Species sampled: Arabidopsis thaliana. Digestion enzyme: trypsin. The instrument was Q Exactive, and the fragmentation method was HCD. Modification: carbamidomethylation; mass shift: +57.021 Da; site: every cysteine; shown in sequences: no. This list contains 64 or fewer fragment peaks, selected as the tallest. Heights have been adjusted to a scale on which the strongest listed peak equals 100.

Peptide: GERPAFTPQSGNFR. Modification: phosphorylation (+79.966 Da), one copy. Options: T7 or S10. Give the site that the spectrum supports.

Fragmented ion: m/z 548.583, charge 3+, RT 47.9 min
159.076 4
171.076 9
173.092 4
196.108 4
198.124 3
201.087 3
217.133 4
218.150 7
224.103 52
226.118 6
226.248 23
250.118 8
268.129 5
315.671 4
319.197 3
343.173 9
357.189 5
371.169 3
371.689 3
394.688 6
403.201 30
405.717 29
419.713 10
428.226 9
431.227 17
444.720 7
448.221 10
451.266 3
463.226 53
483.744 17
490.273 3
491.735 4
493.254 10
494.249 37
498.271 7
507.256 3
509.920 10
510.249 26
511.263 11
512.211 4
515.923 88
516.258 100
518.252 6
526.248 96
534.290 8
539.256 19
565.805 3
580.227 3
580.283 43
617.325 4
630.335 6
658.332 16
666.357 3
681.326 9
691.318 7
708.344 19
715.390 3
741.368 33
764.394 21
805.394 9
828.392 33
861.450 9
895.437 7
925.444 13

The fragment evidence, y(7)++ at 403.201, y(5) at 580.283 and y(6) at 708.344, agrees with T7 but not with S10. Answer: T7 (GERPAFT(ph)PQSGNFR).

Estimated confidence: 99%
Peak assignments: 516.258: parent-H3PO4+++ iso1 | 515.923: parent-H3PO4+++ | 580.283: y(5) | 741.368: b(7)-H3PO4 | 403.201: y(7)++ | 708.344: y(6) | 483.744: b(9)-H3PO4++ | 658.332: b(6) | 511.263: b(5) | 419.713: b(8)-H3PO4++ | 493.254: y(4) | 343.173: b(3) | 805.394: y(7) | 444.720: y(8)-H3PO4++ | 691.318: y(6)-NH3 | 394.688: y(7)-NH3++ | 518.252: y(9)-H3PO4++ | 630.335: a(6) | 159.076: a(2)